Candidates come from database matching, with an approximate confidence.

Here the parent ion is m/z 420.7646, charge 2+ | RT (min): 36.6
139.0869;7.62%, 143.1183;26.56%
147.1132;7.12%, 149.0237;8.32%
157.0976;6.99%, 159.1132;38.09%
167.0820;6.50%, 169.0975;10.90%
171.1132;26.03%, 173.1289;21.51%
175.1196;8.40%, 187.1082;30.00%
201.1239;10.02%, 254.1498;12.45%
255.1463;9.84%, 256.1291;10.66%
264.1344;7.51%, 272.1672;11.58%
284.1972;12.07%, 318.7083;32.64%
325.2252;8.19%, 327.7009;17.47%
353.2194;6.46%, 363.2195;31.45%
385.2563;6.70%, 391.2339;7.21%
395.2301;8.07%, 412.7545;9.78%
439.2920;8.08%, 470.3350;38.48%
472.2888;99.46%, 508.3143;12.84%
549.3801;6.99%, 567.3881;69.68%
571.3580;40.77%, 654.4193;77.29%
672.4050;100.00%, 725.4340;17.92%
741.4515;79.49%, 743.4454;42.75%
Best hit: VSSPPLLK
Chance of being right: 0.99
Modifications: none; Elemental formula: C39H69N9O11; Explained intensity: 42%; Species: Homo sapiens; Precursor neutral mass: 839.515 Da
Fragment assignments:
ion	m/z
y1	147.1132
y4	470.3350
y5	567.3881
y5++	284.1972
y6	654.4193
y7	741.4515
b2	187.1082
y6-H2O++	318.7083
b2-H2O	169.0975
b3-H2O	256.1291
a2	159.1132
int(SPPL)	395.2301

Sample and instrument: The sample was taken from Homo sapiens. Fragment ions were generated by HCD.